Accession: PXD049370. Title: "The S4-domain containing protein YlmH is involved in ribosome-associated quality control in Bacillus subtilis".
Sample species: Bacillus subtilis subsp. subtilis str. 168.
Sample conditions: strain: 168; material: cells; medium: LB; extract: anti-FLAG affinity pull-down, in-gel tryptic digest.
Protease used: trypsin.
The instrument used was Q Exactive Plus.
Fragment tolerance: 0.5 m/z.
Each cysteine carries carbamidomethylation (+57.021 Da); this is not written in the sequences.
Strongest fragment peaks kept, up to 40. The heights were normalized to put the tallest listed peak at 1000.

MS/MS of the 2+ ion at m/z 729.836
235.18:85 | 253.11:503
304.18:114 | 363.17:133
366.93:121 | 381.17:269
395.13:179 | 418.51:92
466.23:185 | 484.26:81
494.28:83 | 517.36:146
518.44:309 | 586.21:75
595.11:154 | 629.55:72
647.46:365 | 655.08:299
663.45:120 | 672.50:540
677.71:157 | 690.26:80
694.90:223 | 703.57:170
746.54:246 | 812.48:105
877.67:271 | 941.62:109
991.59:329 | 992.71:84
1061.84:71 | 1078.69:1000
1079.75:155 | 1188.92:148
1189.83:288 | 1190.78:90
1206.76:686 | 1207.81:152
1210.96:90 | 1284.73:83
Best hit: DHQSNMVETLER 99%
Modifications: none; Monoisotopic mass: 1457.6569 Da; Source protein: DNA-binding transcriptional activator AdeR (adeR, P71073); Location: 354-365; Taxon: Bacillus subtilis; Precursor neutral mass: 1457.657 Da
Peak identities:
1078.69: y9
1206.76: y10
672.50: y11++
253.11: b2
647.46: y5
991.59: y8
518.44: y4
877.67: y7
381.17: b3
746.54: y6
1079.75: y9 M+1
595.11: y10-H2O++
1207.81: y10 M+1
363.17: b3-H2O
663.45: y11-H2O++
304.18: y2
941.62: b8
812.48: b7
235.18: b2-H2O
992.71: y8 M+1
1284.73: b11
629.55: y5-H2O